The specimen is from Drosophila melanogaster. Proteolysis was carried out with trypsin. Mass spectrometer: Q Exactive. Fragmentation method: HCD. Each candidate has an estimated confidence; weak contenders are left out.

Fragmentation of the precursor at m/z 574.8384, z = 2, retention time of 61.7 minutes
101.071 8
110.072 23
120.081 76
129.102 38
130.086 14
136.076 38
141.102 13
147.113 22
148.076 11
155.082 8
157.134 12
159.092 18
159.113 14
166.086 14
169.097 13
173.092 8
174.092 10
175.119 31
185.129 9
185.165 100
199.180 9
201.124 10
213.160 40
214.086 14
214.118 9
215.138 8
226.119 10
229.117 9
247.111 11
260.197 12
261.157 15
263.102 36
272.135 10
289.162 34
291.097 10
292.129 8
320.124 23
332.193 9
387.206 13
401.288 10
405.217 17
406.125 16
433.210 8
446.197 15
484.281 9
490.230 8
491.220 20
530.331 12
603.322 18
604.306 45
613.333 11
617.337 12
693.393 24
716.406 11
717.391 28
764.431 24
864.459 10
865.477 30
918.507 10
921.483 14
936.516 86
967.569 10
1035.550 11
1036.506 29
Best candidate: LVATAYEILR
ID confidence: 0.99
Lower-ranked matches: nothing close
PTMs: none; Precursor mass error: +1.9 ppm; Matched intensity: 32%; Protein match: DnaJ homolog subfamily C member 25 homolog (CG7872, Q9VXT2); Residues: 78-87
Explained peaks:
136.076,Imm-Y
175.119,y1
185.165,a2
213.160,b2
401.288,y3
530.331,y4
693.393,y5
764.431,y6
865.477,y7
918.507,y8-H2O
936.516,y8